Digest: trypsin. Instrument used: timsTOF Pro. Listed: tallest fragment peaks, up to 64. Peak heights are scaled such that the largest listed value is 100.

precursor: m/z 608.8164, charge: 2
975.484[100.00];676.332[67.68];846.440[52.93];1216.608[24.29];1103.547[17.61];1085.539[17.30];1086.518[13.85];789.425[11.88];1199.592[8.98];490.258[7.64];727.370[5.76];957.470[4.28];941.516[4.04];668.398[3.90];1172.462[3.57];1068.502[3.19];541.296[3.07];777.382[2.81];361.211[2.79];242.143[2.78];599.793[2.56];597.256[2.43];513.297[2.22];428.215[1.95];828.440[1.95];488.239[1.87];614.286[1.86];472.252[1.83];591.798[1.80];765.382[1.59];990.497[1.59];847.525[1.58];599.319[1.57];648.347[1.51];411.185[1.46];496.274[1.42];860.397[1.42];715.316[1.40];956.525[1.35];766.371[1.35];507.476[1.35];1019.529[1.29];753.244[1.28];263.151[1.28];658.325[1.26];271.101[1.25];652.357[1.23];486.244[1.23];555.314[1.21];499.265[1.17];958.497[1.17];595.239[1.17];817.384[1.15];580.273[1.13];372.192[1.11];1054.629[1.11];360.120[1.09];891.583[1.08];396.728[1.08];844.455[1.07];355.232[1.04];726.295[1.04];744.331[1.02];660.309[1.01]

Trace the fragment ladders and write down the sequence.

The neutral mass of the precursor (m/z 608.8164, 2+) is 1215.618 Da.

y ladder, starting at 19.018 for water plus a proton, read from the C-terminus:
y ion 361.211: +342.193 = a gap that could be R + W
y ion 490.258: +129.047 = E
y ion 676.332: +186.074 = W
y ion 789.425: +113.093 = L/I
y ion 846.440: +57.015 = G
y ion 975.484: +129.044 = E
y ion 1103.547: +128.063 = Q
From the final y ion to the full peptide (MH+): 113.08 = L/I

b series (read from the N-terminus; start 1.007, a proton):
b ion 428.215: +427.208 = an unassigned stretch
b ion 541.296: +113.081 = L/I
b ion 727.370: +186.074 = W

These steps get as far as LQEGLWE[gap 342.193], leaving the gaps open. I and L are not distinguished.

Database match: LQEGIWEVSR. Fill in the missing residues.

- VSR: calculated 342.202, observed 342.193
Total: 1215.625 Da calculated, 1215.618 Da from the precursor.

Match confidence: 99%
Fragment assignments:
y3: 361.211
b4-NH3: 411.185
b4: 428.215
y4-H2O: 472.252
y8^2: 488.239
y4: 490.258
a5: 513.297
b5: 541.296
y5-H2O: 658.325
y5: 676.332
b6: 727.370
y6: 789.425
y7-H2O: 828.440
y7: 846.440
y8-H2O: 957.470
y8: 975.484
y9-H2O: 1085.539
y9-NH3: 1086.518
y9: 1103.547